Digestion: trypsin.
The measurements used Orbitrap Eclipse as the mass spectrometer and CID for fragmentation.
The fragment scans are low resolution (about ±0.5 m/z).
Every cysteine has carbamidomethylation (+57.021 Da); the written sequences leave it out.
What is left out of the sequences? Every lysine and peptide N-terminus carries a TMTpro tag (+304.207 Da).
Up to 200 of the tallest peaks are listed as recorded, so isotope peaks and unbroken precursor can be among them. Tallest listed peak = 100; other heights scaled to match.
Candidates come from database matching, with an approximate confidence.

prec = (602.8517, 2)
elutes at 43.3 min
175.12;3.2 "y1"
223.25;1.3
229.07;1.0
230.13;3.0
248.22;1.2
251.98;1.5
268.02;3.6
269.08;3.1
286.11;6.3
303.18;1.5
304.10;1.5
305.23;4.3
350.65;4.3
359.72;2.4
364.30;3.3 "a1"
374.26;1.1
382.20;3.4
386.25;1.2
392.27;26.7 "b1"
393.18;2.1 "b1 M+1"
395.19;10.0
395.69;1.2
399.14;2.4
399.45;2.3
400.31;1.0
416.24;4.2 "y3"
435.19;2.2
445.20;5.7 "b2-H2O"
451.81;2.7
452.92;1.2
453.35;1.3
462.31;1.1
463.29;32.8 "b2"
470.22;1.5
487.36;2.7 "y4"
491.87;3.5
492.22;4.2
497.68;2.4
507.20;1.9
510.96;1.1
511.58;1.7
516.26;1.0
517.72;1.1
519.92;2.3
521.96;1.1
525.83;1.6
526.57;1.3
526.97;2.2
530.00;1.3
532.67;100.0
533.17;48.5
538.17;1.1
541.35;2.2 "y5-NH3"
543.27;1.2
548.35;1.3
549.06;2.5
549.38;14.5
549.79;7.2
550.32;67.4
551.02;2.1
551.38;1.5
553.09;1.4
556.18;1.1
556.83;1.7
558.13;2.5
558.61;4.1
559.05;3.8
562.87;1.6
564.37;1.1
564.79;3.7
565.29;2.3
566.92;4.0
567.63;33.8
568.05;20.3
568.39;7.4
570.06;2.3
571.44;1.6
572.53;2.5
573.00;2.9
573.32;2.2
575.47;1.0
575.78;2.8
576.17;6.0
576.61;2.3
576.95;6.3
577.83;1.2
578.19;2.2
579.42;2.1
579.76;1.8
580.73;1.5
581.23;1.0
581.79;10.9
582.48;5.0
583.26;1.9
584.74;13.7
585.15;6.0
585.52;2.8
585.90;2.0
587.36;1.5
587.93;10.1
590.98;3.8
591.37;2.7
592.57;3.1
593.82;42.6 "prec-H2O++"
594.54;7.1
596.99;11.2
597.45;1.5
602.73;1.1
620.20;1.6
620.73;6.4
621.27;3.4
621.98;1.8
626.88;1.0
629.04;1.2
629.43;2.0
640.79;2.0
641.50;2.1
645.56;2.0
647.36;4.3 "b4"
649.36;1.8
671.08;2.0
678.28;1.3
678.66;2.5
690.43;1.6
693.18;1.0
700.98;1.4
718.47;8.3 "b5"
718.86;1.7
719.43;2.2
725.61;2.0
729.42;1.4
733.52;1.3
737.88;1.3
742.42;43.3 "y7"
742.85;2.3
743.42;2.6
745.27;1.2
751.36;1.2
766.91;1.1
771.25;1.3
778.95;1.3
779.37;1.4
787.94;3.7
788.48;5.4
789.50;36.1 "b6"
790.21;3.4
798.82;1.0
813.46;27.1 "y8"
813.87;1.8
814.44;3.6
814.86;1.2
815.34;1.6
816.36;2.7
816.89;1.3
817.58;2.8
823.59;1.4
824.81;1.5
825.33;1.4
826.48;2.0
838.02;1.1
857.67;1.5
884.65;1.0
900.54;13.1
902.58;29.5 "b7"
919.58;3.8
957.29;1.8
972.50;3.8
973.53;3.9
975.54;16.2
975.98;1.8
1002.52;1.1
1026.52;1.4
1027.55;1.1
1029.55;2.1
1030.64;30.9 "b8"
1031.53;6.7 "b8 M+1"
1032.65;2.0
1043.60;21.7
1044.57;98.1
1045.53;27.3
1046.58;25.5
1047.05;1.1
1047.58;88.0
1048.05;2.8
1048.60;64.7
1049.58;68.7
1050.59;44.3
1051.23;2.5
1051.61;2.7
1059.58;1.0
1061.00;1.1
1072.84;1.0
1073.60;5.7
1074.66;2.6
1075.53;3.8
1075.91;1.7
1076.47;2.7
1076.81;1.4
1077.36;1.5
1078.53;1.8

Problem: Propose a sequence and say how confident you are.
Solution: SAPSAALQR
Est. probability: 0.99
Not ruled out: none close

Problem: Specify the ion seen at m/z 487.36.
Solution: The m/z 487.36 peak is y4, meaning the last 4 residues (ALQR), charge 1+.

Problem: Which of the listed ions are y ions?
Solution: y1, y3, y4, y7 and y8.